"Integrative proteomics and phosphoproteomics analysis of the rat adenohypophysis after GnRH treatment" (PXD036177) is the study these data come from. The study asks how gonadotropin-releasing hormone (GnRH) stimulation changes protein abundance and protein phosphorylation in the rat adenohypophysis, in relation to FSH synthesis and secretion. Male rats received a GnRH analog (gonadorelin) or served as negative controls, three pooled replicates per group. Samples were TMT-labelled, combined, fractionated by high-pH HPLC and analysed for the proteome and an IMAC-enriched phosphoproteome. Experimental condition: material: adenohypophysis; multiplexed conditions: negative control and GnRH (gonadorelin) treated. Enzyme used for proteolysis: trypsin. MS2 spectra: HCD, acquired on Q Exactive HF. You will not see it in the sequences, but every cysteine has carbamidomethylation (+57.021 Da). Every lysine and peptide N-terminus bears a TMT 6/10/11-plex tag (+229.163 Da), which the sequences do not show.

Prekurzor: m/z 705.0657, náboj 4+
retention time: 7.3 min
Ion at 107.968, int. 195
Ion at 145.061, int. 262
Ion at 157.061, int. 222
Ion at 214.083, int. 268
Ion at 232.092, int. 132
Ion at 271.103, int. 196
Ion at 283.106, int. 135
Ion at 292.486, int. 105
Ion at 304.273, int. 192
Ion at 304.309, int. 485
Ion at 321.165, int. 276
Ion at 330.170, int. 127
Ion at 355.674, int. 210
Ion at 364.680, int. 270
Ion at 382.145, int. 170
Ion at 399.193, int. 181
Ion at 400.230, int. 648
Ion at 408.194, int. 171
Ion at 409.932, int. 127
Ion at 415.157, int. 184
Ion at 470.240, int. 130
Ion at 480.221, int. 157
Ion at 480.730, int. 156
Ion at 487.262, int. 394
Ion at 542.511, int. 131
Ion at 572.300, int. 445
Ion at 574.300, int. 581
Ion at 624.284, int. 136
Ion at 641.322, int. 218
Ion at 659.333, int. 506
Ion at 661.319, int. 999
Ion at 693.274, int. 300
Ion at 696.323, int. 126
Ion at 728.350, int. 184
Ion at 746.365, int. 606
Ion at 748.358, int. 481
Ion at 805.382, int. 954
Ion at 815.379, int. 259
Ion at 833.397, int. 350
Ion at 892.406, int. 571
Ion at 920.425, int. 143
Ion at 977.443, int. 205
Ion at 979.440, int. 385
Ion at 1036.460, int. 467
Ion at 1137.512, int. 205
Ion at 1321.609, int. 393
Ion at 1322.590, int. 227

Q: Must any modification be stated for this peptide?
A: No.

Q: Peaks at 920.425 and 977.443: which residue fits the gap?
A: Measured gap 57.018 versus residue mass 57.021: a match to glycine (G).

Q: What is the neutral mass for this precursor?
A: Multiplying (m/z − 1.00728) by 4 gives a neutral mass of 2816.234 Da.

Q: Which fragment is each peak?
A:
| m/z | ion |
|---|---|
| 400.230 | y4 |
| 487.262 | y5 |
| 574.300 | y6 |
| 661.319 | y7 |
| 748.358 | y8 |
| 805.382 | y9 |
| 892.406 | y10 |
| 979.440 | y11 |
| 1036.460 | y12 |
| 1137.512 | y13 |
| 1321.609 | y15 |
| 572.300 | b5 |
| 659.333 | b6 |
| 746.365 | b7 |
| 833.397 | b8 |
| 920.425 | b9 |
| 977.443 | b10 |
| 470.240 | y5-NH3 |
| 641.322 | b6-H2O |
| 728.350 | b7-H2O |
| 815.379 | b8-H2O |
| 145.061 | internal SG |
| 214.083 | internal SSG-H2O |
| 232.092 | internal SSG |

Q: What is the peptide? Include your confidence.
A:
  GGGGNSSSSGSGSGSGSPSTGSSGSSSSPGAR [99%]